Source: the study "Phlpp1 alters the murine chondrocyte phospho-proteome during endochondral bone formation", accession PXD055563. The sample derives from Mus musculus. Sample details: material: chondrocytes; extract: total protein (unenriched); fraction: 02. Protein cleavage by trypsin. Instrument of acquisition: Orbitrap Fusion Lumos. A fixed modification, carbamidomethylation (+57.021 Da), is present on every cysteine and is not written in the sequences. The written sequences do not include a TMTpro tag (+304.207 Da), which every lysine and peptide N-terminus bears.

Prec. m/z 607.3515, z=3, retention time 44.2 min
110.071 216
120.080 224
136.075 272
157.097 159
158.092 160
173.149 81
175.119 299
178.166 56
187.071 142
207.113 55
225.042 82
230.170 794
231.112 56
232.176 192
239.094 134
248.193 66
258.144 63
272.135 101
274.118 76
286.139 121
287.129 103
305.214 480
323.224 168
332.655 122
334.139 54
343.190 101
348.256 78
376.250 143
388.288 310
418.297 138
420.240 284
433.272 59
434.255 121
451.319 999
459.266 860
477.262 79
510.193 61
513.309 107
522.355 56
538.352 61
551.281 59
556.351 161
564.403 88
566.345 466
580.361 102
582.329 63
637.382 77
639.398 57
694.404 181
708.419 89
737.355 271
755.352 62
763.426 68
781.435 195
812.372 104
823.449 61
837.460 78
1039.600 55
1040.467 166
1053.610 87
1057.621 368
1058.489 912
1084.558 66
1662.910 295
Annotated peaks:
y1	451.319
y2	580.361
y3	708.419
y4	837.460
b1	420.240
b2	551.281
intact tag	305.214
Putative peptide: DMKEQEK 90%
Molecular formula: C60[13C]21H137N13[15N]6O24S
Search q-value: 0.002
From protein: La-related protein 1 (Larp1, Q6ZQ58)
Location: 178-184
Species: Mus musculus
Precursor neutral mass: 1819.033 Da
Residues the ladder does not order: none
Probably mixed in: GDYDGIGGR (2+, m/z 607.31): y1 175.119, y5 459.266, b2 477.262, y7 737.355, b4 755.352, b5 812.372